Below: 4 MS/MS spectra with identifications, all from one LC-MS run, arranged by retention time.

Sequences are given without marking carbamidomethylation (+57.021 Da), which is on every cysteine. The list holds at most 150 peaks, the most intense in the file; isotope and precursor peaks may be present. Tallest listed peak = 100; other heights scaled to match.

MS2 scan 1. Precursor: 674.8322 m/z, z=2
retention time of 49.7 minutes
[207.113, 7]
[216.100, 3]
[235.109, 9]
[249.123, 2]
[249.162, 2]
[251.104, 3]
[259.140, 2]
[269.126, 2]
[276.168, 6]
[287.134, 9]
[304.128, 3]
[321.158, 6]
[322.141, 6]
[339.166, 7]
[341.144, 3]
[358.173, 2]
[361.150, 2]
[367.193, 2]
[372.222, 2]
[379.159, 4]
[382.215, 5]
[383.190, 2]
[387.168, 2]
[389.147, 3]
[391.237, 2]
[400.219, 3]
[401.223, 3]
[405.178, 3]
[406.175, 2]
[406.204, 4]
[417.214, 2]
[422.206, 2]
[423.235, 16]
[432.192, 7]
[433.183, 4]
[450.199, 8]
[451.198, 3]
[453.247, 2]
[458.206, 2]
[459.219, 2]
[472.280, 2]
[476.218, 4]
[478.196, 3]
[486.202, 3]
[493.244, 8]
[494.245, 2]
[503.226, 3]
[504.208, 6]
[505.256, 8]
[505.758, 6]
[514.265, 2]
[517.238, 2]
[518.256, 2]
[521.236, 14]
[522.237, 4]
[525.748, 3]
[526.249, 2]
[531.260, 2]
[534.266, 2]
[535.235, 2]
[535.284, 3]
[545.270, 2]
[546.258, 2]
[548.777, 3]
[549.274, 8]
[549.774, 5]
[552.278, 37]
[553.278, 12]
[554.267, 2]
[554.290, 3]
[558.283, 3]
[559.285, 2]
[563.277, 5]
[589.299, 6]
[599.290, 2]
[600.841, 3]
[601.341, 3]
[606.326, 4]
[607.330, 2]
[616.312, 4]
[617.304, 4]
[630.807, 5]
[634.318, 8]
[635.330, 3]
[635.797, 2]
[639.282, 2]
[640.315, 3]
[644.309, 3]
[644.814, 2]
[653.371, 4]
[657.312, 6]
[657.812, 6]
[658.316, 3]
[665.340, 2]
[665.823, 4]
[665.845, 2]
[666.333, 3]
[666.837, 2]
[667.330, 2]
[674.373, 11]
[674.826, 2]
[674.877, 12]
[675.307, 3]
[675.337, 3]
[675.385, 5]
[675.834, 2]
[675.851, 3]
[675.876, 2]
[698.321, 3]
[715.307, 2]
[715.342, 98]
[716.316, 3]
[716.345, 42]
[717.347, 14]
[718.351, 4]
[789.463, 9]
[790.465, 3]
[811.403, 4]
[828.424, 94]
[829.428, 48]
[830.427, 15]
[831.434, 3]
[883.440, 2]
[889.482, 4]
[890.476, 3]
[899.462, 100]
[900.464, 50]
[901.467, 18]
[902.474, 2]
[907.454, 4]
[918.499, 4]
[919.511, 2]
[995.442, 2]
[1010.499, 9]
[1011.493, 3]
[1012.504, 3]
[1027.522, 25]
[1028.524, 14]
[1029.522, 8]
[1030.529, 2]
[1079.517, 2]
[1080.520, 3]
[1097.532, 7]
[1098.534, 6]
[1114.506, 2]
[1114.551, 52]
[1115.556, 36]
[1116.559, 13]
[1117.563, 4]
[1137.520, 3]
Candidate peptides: {"AYSQALYEFTR": "99%"}
Explained intensity: 78%
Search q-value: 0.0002
Ion assignments: 207.113 is a2, 216.100 is SQ internal, 235.109 is b2, 249.123 is FT internal, 251.104 is YS internal, 259.140 is y2-17, 269.126 is SQA-18 internal, 276.168 is y2, 287.134 is SQA internal, 304.128 is b3-18, 322.141 is b3, 358.173 is y5^2, 361.150 is YSQ-18 internal, 379.159 is YSQ internal, 400.219 is SQAL internal, 406.204 is y3-17, 422.206 is a4, 423.235 is y3, 432.192 is b4-18, 450.199 is b4, 451.198 is b4+i, 493.244 is a5, 494.245 is a5+i, 503.226 is b5-18, 504.208 is b5-17, 505.256 is y8-18^2, 505.758 is y8-18^2+i, 514.265 is y8^2, 521.236 is b5, 522.237 is b5+i, 534.266 is y4-18, 548.777 is y9-18^2, 549.274 is y9-17^2, 549.774 is y9-17^2+i, 552.278 is y4, 553.278 is y4+i, 606.326 is a6, 607.330 is a6+i, 616.312 is b6-18, 630.807 is y10-17^2, 634.318 is b6, 665.823 is prec-18^2, 674.826 is prec^2, 698.321 is y5-17, 715.342 is y5, 716.345 is y5+i, 717.347 is y5+2i, 718.351 is y5+3i, 811.403 is y6-17, 828.424 is y6, 829.428 is y6+i, 830.427 is y6+2i, 831.434 is y6+3i, 899.462 is y7, 900.464 is y7+i, 901.467 is y7+2i, 902.474 is y7+3i, 1010.499 is y8-17, 1027.522 is y8, 1028.524 is y8+i, 1029.522 is y8+2i, 1030.529 is y8+3i, 1097.532 is y9-17, 1098.534 is y9-17+i, 1114.551 is y9, 1115.556 is y9+i, 1116.559 is y9+2i, 1117.563 is y9+3i

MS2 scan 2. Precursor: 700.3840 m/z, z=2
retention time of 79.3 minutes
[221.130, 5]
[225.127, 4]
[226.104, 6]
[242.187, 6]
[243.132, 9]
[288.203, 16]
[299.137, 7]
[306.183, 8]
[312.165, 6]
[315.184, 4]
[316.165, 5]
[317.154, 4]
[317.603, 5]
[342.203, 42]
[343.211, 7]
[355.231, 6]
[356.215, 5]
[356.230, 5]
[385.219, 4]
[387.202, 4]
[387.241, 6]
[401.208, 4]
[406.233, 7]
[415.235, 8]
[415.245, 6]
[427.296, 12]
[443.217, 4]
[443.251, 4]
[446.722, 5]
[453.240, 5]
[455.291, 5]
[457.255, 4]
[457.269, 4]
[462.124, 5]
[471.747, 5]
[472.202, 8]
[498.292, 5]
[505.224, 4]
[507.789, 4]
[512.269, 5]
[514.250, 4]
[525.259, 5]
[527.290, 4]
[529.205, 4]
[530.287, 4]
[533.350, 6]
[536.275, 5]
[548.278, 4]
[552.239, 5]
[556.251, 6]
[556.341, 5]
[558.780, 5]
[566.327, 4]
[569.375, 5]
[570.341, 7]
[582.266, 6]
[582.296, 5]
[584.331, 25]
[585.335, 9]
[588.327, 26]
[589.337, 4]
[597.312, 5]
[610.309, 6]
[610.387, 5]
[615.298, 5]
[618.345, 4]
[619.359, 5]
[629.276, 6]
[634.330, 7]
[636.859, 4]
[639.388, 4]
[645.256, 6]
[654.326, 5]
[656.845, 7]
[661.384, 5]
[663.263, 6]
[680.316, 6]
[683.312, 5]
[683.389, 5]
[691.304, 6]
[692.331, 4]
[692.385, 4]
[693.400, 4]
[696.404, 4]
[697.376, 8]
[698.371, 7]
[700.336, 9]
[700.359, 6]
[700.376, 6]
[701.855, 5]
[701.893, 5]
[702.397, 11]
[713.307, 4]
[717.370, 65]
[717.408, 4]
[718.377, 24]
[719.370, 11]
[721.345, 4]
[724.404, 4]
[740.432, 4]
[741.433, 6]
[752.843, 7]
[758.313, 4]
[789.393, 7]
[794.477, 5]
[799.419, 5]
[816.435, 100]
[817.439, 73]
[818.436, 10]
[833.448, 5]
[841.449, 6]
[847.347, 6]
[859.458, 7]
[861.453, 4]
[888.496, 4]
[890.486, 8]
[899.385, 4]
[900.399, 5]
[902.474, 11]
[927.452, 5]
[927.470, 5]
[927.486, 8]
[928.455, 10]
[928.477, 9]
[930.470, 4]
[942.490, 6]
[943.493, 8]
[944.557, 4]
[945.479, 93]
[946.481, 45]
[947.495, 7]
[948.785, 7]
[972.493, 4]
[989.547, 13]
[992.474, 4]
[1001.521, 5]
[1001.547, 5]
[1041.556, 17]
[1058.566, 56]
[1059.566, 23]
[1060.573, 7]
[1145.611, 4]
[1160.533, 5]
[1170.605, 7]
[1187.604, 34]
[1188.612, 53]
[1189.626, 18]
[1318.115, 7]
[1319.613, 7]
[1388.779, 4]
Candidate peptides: {"VLELEVENWIR": "99%"}
Explained intensity: 47%
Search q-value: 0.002
Ion assignments: 288.203 is y2, 342.203 is b3, 455.291 is b4, 457.255 is y3-17, 472.202 is EVEN internal, 566.327 is b5-18, 584.331 is b5, 585.335 is b5+i, 588.327 is y4, 717.370 is y5, 718.377 is y5+i, 799.419 is y6-17, 816.435 is y6, 817.439 is y6+i, 818.436 is y6+2i, 927.470 is y7-18, 928.455 is y7-17, 945.479 is y7, 946.481 is y7+i, 1058.566 is y8, 1059.566 is y8+i, 1060.573 is y8+2i, 1187.604 is y9

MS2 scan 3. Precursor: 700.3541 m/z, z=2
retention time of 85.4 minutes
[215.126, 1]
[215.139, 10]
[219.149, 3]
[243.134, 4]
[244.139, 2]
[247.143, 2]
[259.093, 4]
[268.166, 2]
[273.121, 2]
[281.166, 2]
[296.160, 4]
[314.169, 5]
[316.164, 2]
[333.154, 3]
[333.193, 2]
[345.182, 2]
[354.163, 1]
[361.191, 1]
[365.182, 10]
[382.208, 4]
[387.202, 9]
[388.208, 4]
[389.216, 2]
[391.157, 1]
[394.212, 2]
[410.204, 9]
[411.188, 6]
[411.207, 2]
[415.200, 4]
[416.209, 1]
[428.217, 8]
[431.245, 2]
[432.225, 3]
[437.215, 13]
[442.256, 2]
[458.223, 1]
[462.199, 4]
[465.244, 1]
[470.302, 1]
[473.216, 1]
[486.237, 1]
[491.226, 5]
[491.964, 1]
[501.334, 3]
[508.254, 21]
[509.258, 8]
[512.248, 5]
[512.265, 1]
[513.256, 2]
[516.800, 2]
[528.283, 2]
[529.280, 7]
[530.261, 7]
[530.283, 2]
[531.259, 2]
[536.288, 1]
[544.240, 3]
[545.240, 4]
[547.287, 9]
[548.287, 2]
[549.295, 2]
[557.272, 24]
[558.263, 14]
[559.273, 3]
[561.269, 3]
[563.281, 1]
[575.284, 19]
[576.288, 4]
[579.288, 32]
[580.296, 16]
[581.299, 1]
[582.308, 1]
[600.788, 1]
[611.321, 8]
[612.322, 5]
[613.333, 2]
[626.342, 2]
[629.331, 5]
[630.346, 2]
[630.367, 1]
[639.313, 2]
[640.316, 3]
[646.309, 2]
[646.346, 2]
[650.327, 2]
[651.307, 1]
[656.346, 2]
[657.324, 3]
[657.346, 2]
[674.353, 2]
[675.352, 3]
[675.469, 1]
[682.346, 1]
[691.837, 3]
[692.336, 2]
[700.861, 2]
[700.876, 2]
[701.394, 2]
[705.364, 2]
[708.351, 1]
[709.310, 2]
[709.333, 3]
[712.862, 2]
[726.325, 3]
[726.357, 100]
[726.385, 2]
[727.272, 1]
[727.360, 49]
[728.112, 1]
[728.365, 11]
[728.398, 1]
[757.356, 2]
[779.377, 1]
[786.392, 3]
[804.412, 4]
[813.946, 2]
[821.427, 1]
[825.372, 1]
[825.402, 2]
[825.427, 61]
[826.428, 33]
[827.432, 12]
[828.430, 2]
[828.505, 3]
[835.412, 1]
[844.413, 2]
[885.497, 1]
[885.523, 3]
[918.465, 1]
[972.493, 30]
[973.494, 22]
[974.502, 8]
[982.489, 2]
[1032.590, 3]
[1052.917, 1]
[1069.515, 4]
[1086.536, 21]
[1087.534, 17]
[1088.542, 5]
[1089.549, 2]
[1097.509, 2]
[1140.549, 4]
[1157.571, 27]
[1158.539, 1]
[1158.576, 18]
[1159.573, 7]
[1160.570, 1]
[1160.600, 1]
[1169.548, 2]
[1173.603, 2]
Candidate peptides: {"EIANFVFAAFDR": "99%"}
Explained intensity: 75%
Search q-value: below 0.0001
Ion assignments: 215.139 is a2, 219.149 is FV-28 internal, 243.134 is b2, 247.143 is FV internal, 273.121 is y2-17, 296.160 is b3-18, 314.169 is b3, 333.154 is ANF internal, 389.216 is VFAA internal, 394.212 is FVF internal, 410.204 is b4-18, 411.188 is b4-17, 411.207 is b4-18+i, 428.217 is b4, 432.225 is ANFV internal, 437.215 is y3, 491.226 is y4-17, 508.254 is y4, 509.258 is y4+i, 547.287 is a5, 548.287 is a5+i, 557.272 is b5-18, 558.263 is b5-17, 575.284 is b5, 576.288 is b5+i, 579.288 is y5, 580.296 is y5+i, 581.299 is y5+2i, 656.346 is b6-18, 657.324 is b6-17, 674.353 is b6, 691.837 is prec-17^2, 692.336 is prec-17^2+i, 708.351 is y6-18, 709.333 is y6-17, 726.357 is y6, 727.360 is y6+i, 728.365 is y6+2i, 821.427 is b7, 825.427 is y7, 826.428 is y7+i, 827.432 is y7+2i, 828.430 is y7+3i, 972.493 is y8, 973.494 is y8+i, 974.502 is y8+2i, 1069.515 is y9-17, 1086.536 is y9, 1087.534 is y9+i, 1088.542 is y9+2i, 1089.549 is y9+3i, 1140.549 is y10-17, 1157.571 is y10, 1158.576 is y10+i, 1159.573 is y10+2i, 1160.570 is y10+3i

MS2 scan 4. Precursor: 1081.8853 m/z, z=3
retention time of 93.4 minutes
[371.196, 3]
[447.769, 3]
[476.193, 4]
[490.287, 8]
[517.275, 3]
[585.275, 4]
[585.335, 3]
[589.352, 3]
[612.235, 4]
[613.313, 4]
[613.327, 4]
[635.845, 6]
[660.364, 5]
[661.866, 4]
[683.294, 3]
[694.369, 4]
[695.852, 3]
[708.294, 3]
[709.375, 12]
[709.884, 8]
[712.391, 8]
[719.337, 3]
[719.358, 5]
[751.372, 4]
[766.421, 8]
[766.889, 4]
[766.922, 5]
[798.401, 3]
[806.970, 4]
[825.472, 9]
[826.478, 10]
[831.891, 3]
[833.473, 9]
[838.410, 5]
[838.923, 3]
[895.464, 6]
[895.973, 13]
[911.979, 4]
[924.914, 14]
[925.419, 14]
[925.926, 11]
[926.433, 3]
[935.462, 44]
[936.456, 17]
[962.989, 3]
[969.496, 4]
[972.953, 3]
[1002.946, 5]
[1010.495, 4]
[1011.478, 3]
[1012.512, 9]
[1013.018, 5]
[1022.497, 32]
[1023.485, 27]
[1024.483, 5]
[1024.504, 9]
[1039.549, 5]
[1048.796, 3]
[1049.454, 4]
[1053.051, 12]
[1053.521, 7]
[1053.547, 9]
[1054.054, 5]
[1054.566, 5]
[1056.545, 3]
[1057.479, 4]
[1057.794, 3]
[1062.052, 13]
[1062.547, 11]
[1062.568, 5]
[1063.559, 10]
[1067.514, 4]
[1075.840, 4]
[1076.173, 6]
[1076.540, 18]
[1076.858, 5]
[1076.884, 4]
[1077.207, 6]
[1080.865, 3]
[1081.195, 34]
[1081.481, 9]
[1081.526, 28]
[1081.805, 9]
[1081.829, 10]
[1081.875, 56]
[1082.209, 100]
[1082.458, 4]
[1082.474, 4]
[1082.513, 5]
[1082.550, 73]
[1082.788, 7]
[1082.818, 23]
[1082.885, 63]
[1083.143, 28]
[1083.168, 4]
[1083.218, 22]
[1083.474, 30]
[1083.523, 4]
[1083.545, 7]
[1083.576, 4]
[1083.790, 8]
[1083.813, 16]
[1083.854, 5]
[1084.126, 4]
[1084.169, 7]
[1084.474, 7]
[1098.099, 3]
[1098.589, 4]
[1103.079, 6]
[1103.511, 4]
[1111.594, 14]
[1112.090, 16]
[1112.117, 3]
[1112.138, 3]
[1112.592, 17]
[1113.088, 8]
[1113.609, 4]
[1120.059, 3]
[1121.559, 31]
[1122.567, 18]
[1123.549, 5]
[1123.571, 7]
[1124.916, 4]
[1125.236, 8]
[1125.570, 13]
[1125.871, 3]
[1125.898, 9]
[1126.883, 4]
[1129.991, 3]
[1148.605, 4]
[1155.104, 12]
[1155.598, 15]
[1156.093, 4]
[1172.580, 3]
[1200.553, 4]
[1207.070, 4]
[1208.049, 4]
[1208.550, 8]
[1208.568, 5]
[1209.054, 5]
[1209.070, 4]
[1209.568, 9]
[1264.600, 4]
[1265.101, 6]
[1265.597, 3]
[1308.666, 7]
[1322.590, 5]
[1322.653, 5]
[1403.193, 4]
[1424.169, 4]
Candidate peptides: {"LRPLSYPQTDVFLVCFSVVSPSSFENVR": "90%"}
Explained intensity: 25%
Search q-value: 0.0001
Ion assignments: 371.196 is VSPS internal, 517.275 is y4, 635.845 is b11^2, 709.375 is b12^2, 719.358 is y13-17^2, 751.372 is y6, 838.410 is y7, 895.464 is b15^2, 895.973 is b15^2+i, 935.462 is y8, 1012.512 is b17^2, 1013.018 is b17^2+i, 1022.497 is y9, 1039.549 is b9-17, 1053.051 is b18-18^2, 1053.521 is b18-17^2, 1053.547 is b18-18^2+i, 1054.054 is b18-18^2+2i, 1062.052 is b18^2, 1062.547 is b18^2+i, 1103.079 is b19-17^2, 1111.594 is b19^2, 1112.090 is b19^2+i, 1112.592 is b19^2+2i, 1113.088 is b19^2+3i, 1121.559 is y10, 1122.567 is y10+i, 1123.571 is y10+2i, 1155.104 is b20^2, 1155.598 is b20^2+i, 1156.093 is b20^2+2i

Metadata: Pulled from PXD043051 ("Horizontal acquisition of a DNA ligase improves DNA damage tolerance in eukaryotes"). Origin (species): Adineta vaga. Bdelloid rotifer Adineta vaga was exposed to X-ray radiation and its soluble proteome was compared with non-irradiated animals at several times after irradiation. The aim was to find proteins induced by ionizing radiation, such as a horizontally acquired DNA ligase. The sample: material: whole animal soluble protein extract. Peptides were produced with trypsin as the protease. Source instrument: timsTOF Pro.